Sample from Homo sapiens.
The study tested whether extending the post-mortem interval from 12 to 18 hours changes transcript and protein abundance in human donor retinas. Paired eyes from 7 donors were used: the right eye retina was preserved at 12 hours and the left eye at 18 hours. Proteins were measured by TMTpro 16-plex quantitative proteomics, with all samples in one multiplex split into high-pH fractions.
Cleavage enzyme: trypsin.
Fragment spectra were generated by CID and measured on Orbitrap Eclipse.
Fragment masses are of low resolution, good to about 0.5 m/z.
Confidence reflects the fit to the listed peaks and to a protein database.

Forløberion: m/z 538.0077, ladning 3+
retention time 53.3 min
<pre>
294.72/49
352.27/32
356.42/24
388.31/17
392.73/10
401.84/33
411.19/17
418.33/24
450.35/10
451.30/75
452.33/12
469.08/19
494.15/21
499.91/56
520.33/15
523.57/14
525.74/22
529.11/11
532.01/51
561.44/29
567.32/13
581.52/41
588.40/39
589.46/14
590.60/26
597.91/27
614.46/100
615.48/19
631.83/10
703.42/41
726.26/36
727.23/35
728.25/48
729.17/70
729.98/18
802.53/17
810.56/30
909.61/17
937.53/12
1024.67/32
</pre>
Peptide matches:
1. (+304.21)-LPVPVVDHK(+304.21) - 99%
Elemental formula: C63[13C]14H128N14[15N]4O18
Theoretical neutral mass: 1611.0005 Da
Precursor mass error: +0.5 ppm
Cleavages seen: 7 of 8
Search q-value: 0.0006
Order not shown by the fragments: P2-V3
Assigned peaks:
mz,ion
451.30,y1
588.40,y2
294.72,y2^2+
703.42,y3
352.27,y3^2+
802.53,y4
401.84,y4^2+
499.91,y6^2+
597.91,y8^2+
418.33,b1
614.46,b3
356.42,b4^2+
810.56,b5
909.61,b6
1024.67,b7
581.52,b8^2+
392.73,y4-H2O^2+
532.01,prec-H2O^3+
452.33,y1 13C
589.46,y2 13C
615.48,b3 13C